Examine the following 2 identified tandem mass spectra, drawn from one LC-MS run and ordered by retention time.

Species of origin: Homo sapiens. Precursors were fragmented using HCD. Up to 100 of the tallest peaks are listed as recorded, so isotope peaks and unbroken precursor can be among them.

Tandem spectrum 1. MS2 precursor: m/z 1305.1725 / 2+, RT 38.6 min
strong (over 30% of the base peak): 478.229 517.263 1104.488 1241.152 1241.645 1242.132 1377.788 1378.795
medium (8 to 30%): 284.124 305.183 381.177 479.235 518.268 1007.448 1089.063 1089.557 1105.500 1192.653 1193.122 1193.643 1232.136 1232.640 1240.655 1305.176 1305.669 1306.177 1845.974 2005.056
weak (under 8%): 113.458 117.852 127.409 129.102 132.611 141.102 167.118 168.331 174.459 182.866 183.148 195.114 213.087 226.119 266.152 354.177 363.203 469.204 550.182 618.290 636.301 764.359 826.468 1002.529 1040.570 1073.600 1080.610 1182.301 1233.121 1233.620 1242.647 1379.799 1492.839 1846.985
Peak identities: 129.102 [y1-H2O]; 167.118 [internal PP-CO]; 195.114 [internal PP]; 213.087 [internal PD]; 226.119 [b3]; 266.152 [internal APP]; 284.124 [internal PAD]; 305.183 [y3]; 354.177 [internal PQQ]; 363.203 [internal APPP]; 381.177 [internal PPAD]; 469.204 [internal PQQN[Deamidated]]; 478.229 [internal PPPAD]; 479.235 [internal PPPAD 13C]; 517.263 [y5]; 518.268 [y5 13C]; 764.359 [b9]; 826.468 [y8]; 1002.529 [y19++]; 1232.136 [b25++]; 1232.640 [y24-NH3++]; 1241.152 [y24++]; 1241.645 [y24++ 13C]; 1305.176 [p++]; 1305.669 [p++ 13C]; 1306.177 [p++ 13C2]; 1377.788 [y13]; 1378.795 [y13 13C]; 1379.799 [y13 13C2]; 1845.974 [y17]; 1846.985 [y17 13C]
Possible sequences:
1. GAPPPADSAPQQN[Deamidated]GQPLRPLVPDASK | 90%
Formula: C113H181N33O38 | Monoisotopic mass: 2608.3245 Da | Mass error: +2.3 ppm | Stretches of unproven order: G1-A2, P4-D7, S8-A9, P10-N13, G14-R18, P19-V21, P22-D23, A24-S25

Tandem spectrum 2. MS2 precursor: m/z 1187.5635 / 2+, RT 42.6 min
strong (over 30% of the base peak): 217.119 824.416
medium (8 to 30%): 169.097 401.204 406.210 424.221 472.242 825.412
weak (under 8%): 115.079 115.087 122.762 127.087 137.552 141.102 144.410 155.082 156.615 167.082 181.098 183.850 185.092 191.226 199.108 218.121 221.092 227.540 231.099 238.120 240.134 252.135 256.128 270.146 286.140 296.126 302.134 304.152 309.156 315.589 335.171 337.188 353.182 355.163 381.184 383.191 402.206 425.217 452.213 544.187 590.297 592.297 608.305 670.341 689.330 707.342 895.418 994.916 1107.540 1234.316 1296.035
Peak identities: 127.087 [internal PG-CO]; 141.102 [internal AP-CO]; 155.082 [internal PG]; 167.082 [internal PS-H2O]; 169.097 [internal AP]; 185.092 [internal PS]; 199.108 [y2-H2O]; 217.119 [y2]; 218.121 [y2 13C]; 231.099 [b2]; 238.120 [internal PAS-H2O]; 240.134 [internal APA]; 252.135 [internal PGP]; 256.128 [internal PAS]; 270.146 [internal PTA]; 286.140 [y3-H2O]; 302.134 [b3]; 304.152 [y3]; 337.188 [internal APAP]; 353.182 [internal PGPT]; 355.163 [internal PQE]; 383.191 [y4-H2O]; 401.204 [y4]; 402.206 [y4 13C]; 424.221 [internal PAPAS]; 452.213 [b5-H2O]; 472.242 [y5]; 670.341 [y7]; 707.342 [b8-H2O]; 824.416 [y9]; 825.412 [y9 13C]; 895.418 [b10-H2O]; 1107.540 [y11]
Possible sequences:
1. TEAPAPASSTPQEPWPGPTAPSPT | 90%
Formula: C105H156N26O37 | Monoisotopic mass: 2373.1125 Da | Mass error: -0.0 ppm | Stretches of unproven order: T1-E2, P4-E13, P14-W15, P16-G17, P18-T19, P23-T24